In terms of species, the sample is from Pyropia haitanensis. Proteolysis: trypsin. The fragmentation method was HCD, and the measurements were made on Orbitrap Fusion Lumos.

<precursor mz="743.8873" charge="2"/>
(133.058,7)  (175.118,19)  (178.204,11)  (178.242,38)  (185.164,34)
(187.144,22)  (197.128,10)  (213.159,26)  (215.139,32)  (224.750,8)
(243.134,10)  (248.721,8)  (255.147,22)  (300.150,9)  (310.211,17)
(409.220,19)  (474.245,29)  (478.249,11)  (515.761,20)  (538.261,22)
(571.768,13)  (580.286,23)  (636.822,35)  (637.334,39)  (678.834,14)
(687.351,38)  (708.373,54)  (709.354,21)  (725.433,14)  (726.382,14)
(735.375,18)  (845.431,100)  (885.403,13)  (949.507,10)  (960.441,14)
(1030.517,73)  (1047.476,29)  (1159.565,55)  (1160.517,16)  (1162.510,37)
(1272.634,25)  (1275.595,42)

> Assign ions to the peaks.
  175.118 y1
  409.220 y3
  538.261 y4
  637.334 y5
  708.373 y6
  845.431 y7
  1030.517 y9
  515.761 y9^2+
  1159.565 y10
  580.286 y10^2+
  1272.634 y11
  636.822 y11^2+
  687.351 y12^2+
  215.139 b2
  949.507 b9
  478.249 y8-H2O^2+
  571.768 y10-NH3^2+
  678.834 y12-NH3^2+
  197.128 b2-H2O
  310.211 b3-H2O
  187.144 a2
  735.375 p-NH3^2+
  243.134 internal LE

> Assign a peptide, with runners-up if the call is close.
LTLEGQHAVEYAR, probability 99%

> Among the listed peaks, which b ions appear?
b2 and b9.

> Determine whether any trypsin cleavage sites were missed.
None were missed.

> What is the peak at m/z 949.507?
You are looking at b9 at m/z 949.507, which corresponds to the first 9 residues (LTLEGQHAV), charge 1+.

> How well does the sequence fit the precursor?
The expected m/z is 743.8861, making the error +1.7 ppm.